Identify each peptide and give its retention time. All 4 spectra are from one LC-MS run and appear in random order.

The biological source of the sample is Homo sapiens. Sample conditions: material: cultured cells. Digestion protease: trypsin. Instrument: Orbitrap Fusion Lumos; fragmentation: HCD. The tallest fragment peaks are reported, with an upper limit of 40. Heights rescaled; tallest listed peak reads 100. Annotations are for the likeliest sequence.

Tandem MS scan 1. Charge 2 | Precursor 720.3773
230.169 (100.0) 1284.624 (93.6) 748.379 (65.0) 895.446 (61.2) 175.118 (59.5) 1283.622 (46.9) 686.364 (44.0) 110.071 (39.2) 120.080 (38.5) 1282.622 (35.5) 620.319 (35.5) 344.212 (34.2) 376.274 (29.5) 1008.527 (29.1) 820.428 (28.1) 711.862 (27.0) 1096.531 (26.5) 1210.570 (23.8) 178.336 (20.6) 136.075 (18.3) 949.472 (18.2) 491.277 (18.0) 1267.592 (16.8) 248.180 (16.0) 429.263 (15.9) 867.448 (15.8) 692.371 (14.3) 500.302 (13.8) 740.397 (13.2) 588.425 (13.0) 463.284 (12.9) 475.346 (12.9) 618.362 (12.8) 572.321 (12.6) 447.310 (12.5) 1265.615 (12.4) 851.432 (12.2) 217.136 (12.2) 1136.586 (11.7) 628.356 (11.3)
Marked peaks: 175.118 y1 +R; 692.371 y5; 820.428 y6 +Q; 949.472 y7 +E; 1096.531 y8 +F; 344.212 b1 +[TMT6plex]-N; 491.277 b2 +F; 620.319 b3 +E; 748.379 b4 +Q; 895.446 b5 +F; 1008.527 b6 +L; 1136.586 b7 +Q; 1265.615 b8 +E; 463.284 a2; 867.448 a5; 711.862 parent-NH3^2; 120.080 imm. F; 230.169 tag ion
Interpretation: [TMT6plex]-NFEQFLQER
Estimated probability: 0.99
Runners-up: -
RT: 61.8 min

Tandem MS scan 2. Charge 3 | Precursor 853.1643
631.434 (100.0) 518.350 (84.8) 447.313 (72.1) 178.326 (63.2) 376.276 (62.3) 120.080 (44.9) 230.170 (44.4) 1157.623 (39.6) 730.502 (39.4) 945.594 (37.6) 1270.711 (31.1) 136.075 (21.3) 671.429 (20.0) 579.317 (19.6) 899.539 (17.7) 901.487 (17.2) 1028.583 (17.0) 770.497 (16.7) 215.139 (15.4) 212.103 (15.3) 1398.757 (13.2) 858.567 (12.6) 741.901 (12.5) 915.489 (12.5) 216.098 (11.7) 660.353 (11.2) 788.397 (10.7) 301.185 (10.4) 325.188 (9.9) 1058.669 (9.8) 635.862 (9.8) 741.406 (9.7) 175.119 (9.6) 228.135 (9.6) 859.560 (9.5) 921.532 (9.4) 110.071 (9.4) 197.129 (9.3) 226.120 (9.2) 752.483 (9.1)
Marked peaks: 376.276 y1 +K[TMT6plex]; 447.313 y2 +A; 518.350 y3 +A; 631.434 y4 +L; 730.502 y5 +V; 858.567 y6 +Q; 945.594 y7 +S; 1058.669 y8 +L; 671.429 b4; 770.497 b5 +V; 899.539 b6 +E; 1028.583 b7 +E; 1157.623 b8 +E; 579.317 b8^2; 1270.711 b9 +I; 635.862 b9^2; 1398.757 b10 +Q; 752.483 b5-H2O; 741.406 b11-H2O^2; 741.901 b11-NH3^2; 215.139 a2; 216.098 SQ internal; 228.135 QV internal; 230.170 tag ion
Interpretation: ELAK[TMT6plex]VEEEIQTLSQVLAAK[TMT6plex]
Estimated probability: 0.99
Runners-up: -
RT: 101.0 min

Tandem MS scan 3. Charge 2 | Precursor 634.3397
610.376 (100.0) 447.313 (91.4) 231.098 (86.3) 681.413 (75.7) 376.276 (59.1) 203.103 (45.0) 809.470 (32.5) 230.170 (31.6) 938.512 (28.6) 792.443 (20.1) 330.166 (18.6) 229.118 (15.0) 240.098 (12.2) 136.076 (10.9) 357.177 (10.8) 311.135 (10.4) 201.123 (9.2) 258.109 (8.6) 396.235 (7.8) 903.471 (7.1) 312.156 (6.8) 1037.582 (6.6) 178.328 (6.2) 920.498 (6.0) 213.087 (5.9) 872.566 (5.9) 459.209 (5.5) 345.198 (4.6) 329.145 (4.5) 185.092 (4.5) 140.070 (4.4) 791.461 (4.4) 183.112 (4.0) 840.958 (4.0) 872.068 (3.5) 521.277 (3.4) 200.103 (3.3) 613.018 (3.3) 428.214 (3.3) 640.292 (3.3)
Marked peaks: 376.276 y1 +K[TMT6plex]; 447.313 y2 +A; 610.376 y3 +Y; 681.413 y4 +A; 809.470 y5 +Q; 938.512 y6 +E; 1037.582 y7 +V; 231.098 b2 +TE; 330.166 b3 +V; 459.209 b4 +E; 792.443 y5-NH3; 920.498 y6-H2O; 213.087 b2-H2O; 312.156 b3-H2O; 640.292 b6-H2O; 203.103 a2; 200.103 QA internal; 201.123 EV-CO internal; 229.118 EV internal; 240.098 EQ-H2O internal; 258.109 EQ internal; 311.135 EQA-H2O internal; 329.145 EQA internal; 357.177 VEQ internal; 428.214 VEQA internal; 136.076 imm. Y; 230.170 tag ion
Interpretation: TEVEQAYAK[TMT6plex]
Estimated probability: 0.99
Runners-up: -
RT: 27.3 min

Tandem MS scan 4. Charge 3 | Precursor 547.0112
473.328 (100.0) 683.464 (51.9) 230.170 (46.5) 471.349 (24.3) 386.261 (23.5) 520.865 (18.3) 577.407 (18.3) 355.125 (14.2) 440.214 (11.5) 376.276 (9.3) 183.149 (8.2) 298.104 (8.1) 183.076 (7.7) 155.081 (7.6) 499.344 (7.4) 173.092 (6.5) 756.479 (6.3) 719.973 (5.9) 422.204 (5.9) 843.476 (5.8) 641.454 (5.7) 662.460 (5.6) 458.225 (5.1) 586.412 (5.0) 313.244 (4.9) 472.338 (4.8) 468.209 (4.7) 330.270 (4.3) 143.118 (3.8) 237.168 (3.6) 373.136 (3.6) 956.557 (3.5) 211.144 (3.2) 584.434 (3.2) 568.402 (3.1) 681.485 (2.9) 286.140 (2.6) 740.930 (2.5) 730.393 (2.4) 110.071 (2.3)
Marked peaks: 376.276 y1 +K[TMT6plex]; 473.328 y2 +P; 237.168 y2^2; 586.412 y3 +L; 683.464 y4 +P; 520.865 y5^2 +K[TMT6plex]; 577.407 y6^2 +L; 662.460 y8^2 +GI; 719.973 y9^2 +D; 373.136 b4; 956.557 b7 +ILK[TMT6plex]; 568.402 y3-H2O; 183.076 b2-H2O; 298.104 b3-H2O; 355.125 b4-H2O; 468.209 b5-H2O; 173.092 a2; 183.149 PL-CO internal; 211.144 PL internal; 286.140 DGI internal; 471.349 LK[TMT6plex] internal; 584.434 ILK[TMT6plex] internal; 641.454 GILK[TMT6plex] internal; 681.485 ILK[TMT6plex]P internal; 230.170 tag ion
Interpretation: EADGILK[TMT6plex]PLPK[TMT6plex]
Estimated probability: 0.99
Runners-up: -
RT: 48.5 min